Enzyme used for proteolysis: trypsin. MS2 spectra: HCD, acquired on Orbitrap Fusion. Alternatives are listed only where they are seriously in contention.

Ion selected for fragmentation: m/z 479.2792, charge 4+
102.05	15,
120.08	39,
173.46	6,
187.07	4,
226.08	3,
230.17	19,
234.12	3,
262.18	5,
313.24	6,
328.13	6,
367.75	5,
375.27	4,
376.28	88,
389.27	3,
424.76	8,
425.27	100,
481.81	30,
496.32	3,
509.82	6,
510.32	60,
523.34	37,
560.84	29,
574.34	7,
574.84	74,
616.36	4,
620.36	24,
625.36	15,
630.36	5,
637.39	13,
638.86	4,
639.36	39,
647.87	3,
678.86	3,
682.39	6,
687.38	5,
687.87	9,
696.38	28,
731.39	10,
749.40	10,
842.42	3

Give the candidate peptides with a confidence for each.
(tmt)-FK(tmt)DLGEENFK(tmt)
Chance of being right: 99%

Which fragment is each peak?
- 102.05: immonium E
- 120.08: immonium F
- 187.07: internal GE
- 230.17: whole tag
- 262.18: y2++
- 367.75: b2++
- 376.28: y1
- 425.27: b3++
- 481.81: b4++
- 510.32: b5++
- 523.34: y2
- 574.84: b6++
- 620.36: y3-NH3
- 630.36: b7-H2O++
- 637.39: y3
- 639.36: b7++
- 687.38: b8-H2O++
- 687.87: b8-NH3++
- 696.38: b8++
- 749.40: y4-NH3

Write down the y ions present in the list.
y1, y2 and y3.

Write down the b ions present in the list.
b2, b3, b4, b5, b6, b7 and b8.

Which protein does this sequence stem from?
Albumin (ALB, P02768), residues 35 to 44.

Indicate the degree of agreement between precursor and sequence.
Since the calculated m/z is 479.2790, the error works out to +0.5 ppm.